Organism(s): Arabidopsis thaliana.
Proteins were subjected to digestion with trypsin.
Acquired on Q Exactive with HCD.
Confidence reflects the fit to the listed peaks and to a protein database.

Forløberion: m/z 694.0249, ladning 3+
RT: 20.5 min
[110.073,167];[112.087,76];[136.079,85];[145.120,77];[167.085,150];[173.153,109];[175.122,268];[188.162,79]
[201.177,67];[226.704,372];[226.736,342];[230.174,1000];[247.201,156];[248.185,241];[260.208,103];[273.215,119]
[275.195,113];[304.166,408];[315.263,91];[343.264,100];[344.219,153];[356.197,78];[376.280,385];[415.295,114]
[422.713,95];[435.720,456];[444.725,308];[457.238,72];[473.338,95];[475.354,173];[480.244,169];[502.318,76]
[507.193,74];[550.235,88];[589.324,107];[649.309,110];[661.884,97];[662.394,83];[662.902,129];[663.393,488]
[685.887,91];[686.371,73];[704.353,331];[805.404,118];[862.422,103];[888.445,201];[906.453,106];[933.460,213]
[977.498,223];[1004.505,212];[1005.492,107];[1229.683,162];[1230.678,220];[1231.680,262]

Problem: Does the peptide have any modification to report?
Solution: The answer is yes: a TMT 6/10/11-plex tag on the N-terminus.

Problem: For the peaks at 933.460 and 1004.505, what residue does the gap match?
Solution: The spacing of 71.045 matches alanine (A), whose residue mass is 71.037.

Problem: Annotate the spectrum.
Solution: y1 = 175.122; y2 = 304.166; y4 = 550.235; y5 = 649.309; y7 = 862.422; y8 = 933.460; y9 = 1004.505; b4 = 589.324; b5 = 704.353; b6 = 805.404; b7 = 906.453; b8 = 977.498; y7-H2O^2 = 422.713; b7-H2O = 888.445; int. VAAN = 356.197; R-NH3 immonium = 112.087; tag ion = 230.174; y9 13C = 1005.492

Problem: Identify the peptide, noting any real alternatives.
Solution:
1. [TMT6plex]-GTNSDTTAVAANVVMDER (prob. 0.99)

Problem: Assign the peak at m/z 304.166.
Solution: The signal at m/z 304.166 is annotated y2: the last 2 residues (ER), charge 1+.